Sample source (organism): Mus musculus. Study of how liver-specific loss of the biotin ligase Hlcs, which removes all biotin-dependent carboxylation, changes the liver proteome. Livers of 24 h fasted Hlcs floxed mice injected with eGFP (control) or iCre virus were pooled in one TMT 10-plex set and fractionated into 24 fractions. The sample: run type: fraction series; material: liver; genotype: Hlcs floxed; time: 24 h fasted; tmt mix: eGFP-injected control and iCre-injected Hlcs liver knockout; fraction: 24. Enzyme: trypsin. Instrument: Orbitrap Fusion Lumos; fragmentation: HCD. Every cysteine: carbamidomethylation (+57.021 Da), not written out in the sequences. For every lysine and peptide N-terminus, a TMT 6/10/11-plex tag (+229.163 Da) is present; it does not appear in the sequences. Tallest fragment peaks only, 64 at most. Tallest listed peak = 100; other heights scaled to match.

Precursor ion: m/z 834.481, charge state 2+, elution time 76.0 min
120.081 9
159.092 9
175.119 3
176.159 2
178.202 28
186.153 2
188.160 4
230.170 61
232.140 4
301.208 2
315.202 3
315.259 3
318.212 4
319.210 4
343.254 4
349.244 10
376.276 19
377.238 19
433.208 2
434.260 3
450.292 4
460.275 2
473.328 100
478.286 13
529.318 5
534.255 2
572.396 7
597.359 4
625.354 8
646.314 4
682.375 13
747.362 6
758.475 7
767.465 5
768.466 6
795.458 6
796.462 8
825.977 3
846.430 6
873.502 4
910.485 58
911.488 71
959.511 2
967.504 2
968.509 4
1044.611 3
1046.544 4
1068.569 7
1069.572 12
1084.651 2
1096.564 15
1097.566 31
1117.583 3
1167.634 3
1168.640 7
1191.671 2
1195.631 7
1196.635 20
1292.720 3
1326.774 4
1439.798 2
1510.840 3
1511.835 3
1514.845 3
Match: FTFGLDWVPK (prob. 99%)
Modifications: only the fixed ones
Bond coverage: 9 of 9
From protein: Ubiquitin carboxyl-terminal hydrolase 5 (Usp5, P56399)
Location: 576-585
Organism: Mus musculus
Order not shown by the fragments: none
Annotated peaks:
120.081 9 imm. F
159.092 9 imm. W
175.119 3 ?
176.159 2 ?
178.202 28 ?
186.153 2 ?
188.160 4 ?
230.170 61 whole tag
232.140 4 ?
301.208 2 ?
315.202 3 ?
315.259 3 ?
318.212 4 ?
319.210 4 ?
343.254 4 ?
349.244 10 a1
376.276 19 y1
377.238 19 b1
433.208 2 internal-FGLD
434.260 3 ?
450.292 4 a2
460.275 2 b2-H2O
473.328 100 y2
478.286 13 b2
529.318 5 ?
534.255 2 ?
572.396 7 y3
597.359 4 a3
625.354 8 b3
646.314 4 ?
682.375 13 b4
747.362 6 ?
758.475 7 y4
767.465 5 a5
768.466 6 ?
795.458 6 b5
796.462 8 ?
825.977 3 ?
846.430 6 ?
873.502 4 y5
910.485 58 b6
911.488 71 ?
959.511 2 ?
967.504 2 ?
968.509 4 ?
1044.611 3 ?
1046.544 4 ?
1068.569 7 a7
1069.572 12 ?
1084.651 2 ?
1096.564 15 b7
1097.566 31 ?
1117.583 3 ?
1167.634 3 a8
1168.640 7 ?
1191.671 2 ?
1195.631 7 b8
1196.635 20 ?
1292.720 3 ?
1326.774 4 ?
1439.798 2 ?
1510.840 3 ?
1511.835 3 ?
1514.845 3 ?